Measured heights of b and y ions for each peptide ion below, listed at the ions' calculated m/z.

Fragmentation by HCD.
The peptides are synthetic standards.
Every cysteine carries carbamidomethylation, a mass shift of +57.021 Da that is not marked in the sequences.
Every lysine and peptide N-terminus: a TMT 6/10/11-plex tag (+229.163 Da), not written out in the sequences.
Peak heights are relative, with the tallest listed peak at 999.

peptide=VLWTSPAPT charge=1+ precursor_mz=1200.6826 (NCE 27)
1081.624[20] "b8"
984.572[599] "b7"
913.534[20] "b6"
872.451[60] "y8"
816.482[999] "b5"
759.367[50] "y7"
729.450[569] "b4"
628.402[430] "b3"
573.288[20] "y6"
472.240[40] "y5"
442.323[300] "b2"
385.208[90] "y4"
329.239[130] "b1"
217.118[80] "y2"

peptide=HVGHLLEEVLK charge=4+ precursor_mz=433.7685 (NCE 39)
773.462[40] "b5"
660.378[180] "b4"
588.428[20] "y3"
572.819[100] "b8^2"
523.319[140] "b3"
508.298[230] "b7^2"
489.360[490] "y2"
466.298[80] "b2"
443.777[190] "b6^2"
387.235[609] "b5^2"
376.276[999] "y1"
367.229[100] "b1"
339.201[10] "b7^3"
330.693[999] "b4^2"
245.184[30] "y2^2"

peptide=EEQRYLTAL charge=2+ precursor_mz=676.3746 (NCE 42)
1149.610[44] "b7"
1048.562[29] "b6"
993.536[294] "y8"
935.478[29] "b5"
864.494[411] "y7"
772.415[88] "b4"
736.435[73] "y6"
616.314[441] "b3"
610.827[191] "b8^2"
575.309[309] "b7^2"
524.785[220] "b6^2"
488.255[970] "b2"
468.243[235] "b5^2"
386.711[999] "b4^2"
359.213[735] "b1"
304.187[73] "y3"
203.139[353] "y2"
132.102[367] "y1"